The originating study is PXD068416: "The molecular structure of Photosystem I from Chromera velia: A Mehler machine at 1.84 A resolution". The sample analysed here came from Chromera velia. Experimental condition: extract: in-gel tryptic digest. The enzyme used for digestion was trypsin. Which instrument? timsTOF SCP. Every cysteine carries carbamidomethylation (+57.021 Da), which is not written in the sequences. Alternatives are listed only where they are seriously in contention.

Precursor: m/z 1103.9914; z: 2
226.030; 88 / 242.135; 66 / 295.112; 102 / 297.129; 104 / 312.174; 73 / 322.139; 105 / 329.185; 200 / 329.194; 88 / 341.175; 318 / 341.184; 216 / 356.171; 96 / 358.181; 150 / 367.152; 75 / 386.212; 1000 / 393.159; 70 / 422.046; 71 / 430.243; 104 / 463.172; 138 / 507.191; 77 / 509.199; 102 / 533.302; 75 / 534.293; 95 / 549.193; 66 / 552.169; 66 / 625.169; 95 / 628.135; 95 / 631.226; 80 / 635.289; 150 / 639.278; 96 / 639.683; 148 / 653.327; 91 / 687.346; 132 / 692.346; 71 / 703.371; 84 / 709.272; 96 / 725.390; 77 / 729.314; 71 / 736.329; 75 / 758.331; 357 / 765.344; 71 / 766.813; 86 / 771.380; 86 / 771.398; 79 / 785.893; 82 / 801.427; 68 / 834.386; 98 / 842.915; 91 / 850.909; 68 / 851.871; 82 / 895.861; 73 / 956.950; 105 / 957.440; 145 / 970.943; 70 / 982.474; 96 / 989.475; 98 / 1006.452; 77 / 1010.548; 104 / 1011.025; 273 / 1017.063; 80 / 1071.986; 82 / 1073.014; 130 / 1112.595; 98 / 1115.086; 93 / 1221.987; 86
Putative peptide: FM(ox)PDKQAFGYTFPCDGPGR
How sure: fairly high
Mods: oxidation on M2
Chemical formula: C99H139N25O29S2
Precursor error: +3.2 ppm
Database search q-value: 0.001
Precursor neutral mass: 2205.968 Da
Residues the ladder does not order: F1-M2, P3-D4, Q6-A7, F8-Y10, T11-F12, P13-D15, P17-R19
Matched peaks: b2 = 295.112, y3-NH3 = 312.174, internal GYT = 322.139, y3 = 329.194, internal PDK = 341.184, y4 = 386.212, b4 = 507.191, b5 = 635.289, internal PDKQAF = 687.346, y7 = 758.331, b13-NH3(2+) = 765.344, b7 = 834.386, y15(2+) = 850.909, y17(2+) = 956.950, y9 = 1006.452